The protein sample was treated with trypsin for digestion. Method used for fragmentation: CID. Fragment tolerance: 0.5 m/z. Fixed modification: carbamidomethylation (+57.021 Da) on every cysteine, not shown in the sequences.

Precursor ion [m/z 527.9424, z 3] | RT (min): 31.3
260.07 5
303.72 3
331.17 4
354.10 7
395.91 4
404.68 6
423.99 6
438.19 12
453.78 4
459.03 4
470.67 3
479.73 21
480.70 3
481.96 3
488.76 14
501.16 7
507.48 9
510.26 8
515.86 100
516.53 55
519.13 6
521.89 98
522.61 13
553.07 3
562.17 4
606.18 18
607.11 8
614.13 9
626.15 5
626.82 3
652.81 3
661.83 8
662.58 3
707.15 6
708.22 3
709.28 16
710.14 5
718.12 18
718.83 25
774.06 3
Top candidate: KVESASGDTTFQALK
Match probability: 99%
Modifications: none
Monoisotopic mass: 1580.8046 Da
Precursor error: +0.5 ppm
Backbone bonds with an ion: 6 of 14
Precursor neutral mass: 1580.805 Da
Order not shown by the fragments: K1-D8, L14-K15
Fragment ions:
ion	m/z
y2	260.07
y3	331.17
y4	459.03
y5	606.18
y6	707.15
y7 2+	404.68
b9 2+	438.19
b10 2+	488.76
b11 2+	562.17
b12 2+	626.15
b13 2+	661.83
b10-H2O 2+	479.73
b14-H2O 2+	709.28
b14 2+ or y14-H2O 2+	718.12
precursor-H2O 3+	521.89
y5 iso1	607.11
y6 iso1	708.22